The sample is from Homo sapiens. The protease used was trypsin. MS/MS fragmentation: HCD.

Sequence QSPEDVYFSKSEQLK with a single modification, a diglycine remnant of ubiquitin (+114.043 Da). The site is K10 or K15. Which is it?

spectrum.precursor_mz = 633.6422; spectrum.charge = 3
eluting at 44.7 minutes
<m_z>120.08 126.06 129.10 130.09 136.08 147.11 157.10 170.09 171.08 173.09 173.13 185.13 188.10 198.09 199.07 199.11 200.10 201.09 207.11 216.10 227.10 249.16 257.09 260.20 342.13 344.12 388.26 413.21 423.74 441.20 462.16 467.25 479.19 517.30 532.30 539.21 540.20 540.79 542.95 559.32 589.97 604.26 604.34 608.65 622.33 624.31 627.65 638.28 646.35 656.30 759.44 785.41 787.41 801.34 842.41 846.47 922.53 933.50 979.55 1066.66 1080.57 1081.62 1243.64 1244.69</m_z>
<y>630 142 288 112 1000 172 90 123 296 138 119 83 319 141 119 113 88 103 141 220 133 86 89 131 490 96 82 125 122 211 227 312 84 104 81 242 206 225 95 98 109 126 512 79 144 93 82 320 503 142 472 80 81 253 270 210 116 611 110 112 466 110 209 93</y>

Putting the modification on K10 matches y1 at 147.11, y2 at 260.20 and y5 at 604.34; putting it on K15 does not. The modification lies on K10, hence QSPEDVYFSK[+114.0429]SEQLK.

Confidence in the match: almost certain
Marked peaks: F immonium = 120.08, y1-H2O = 129.10, y1-NH3 = 130.09, Y immonium = 136.08, y1 = 147.11, a2 = 188.10, b2-H2O = 198.09, b2-NH3 = 199.07, int. PE-CO = 199.11, b2 = 216.10, int. PE = 227.10, y2 = 260.20, int. PED = 342.13, y3 = 388.26, y6++ = 423.74, int. PEDV = 441.20, y7++ = 467.25, y4 = 517.30, b5-H2O = 539.21, b5-NH3 = 540.20, y8++ = 540.79, int. PEDVY = 604.26, y5 = 604.34, y9++ = 622.33, prec-H2O+++ = 627.65, b6-H2O = 638.28, b6 = 656.30, b7-H2O = 801.34, y13++ = 842.41, y6 = 846.47, y7 = 933.50, y8 = 1080.57, y9 = 1243.64